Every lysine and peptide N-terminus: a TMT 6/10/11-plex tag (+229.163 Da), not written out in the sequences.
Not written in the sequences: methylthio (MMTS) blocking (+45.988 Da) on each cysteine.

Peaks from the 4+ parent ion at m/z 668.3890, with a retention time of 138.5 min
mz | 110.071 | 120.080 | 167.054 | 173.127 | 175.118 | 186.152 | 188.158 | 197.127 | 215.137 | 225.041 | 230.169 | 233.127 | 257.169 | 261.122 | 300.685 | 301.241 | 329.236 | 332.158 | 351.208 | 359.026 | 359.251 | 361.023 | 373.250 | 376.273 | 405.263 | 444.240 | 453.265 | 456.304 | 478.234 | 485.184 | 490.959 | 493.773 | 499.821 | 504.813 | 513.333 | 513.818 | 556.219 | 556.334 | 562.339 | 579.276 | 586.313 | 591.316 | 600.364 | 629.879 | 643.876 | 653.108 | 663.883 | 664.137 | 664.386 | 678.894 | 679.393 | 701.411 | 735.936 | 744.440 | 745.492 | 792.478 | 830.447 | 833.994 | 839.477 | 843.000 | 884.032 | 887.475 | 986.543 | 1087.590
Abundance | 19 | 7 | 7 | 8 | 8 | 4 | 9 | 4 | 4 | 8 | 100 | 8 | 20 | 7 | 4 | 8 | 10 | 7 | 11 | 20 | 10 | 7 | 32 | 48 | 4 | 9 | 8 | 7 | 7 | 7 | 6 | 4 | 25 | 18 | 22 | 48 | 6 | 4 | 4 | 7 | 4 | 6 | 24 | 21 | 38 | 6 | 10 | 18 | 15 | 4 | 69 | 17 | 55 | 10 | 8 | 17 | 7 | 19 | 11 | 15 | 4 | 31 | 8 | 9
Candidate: GTKPPSPYAILTVGETSHK
Assignment confidence: confident
Alternatives: none in contention
PTMs: only the fixed ones
Chemical formula: C113[13C]12H203N26[15N]3O34
Calculated mass: 2669.5361 Da
Mass error: -3.4 ppm
Explained intensity: 75%
Backbone bonds with an ion: 14 of 18
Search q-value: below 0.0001
Taxon: Rattus norvegicus
Observed mass: 2669.527 Da
Order not shown by the fragments: G1-K3, P4-S6
Interpreted peaks: [(110.071, "imm. H"), (197.127, "internal LT-18"), (215.137, "internal LT"), (230.169, "cleaved tag"), (233.127, "internal PY-28"), (257.169, "y2^2"), (261.122, "internal PY"), (300.685, "y3^2"), (332.158, "internal PYA"), (351.208, "y4^2"), (359.251, "y1-17"), (373.250, "b3^2"), (376.273, "y1"), (444.240, "y6^2"), (493.773, "y7^2"), (504.813, "b6-18^2"), (513.333, "y2"), (513.818, "b6^2"), (562.339, "b7^2"), (600.364, "y3"), (643.876, "b8^2"), (663.883, "prec-18^4"), (664.137, "prec-17^4"), (664.386, "prec-17^4 M+1"), (679.393, "b9^2"), (701.411, "y4"), (735.936, "b10^2"), (745.492, "b3"), (792.478, "b11^2"), (830.447, "y5"), (833.994, "b12-18^2"), (843.000, "b12^2"), (887.475, "y6"), (986.543, "y7"), (1087.590, "y8")]

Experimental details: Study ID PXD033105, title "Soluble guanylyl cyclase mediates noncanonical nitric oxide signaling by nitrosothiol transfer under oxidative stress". The study's record names Mus musculus and Rattus norvegicus. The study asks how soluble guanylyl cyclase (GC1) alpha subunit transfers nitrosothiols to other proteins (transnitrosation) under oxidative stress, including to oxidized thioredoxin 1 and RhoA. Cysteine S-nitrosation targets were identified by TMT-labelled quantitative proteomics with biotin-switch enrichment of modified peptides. The sample was digested using trypsin. Acquisition instrument: Q Exactive HF.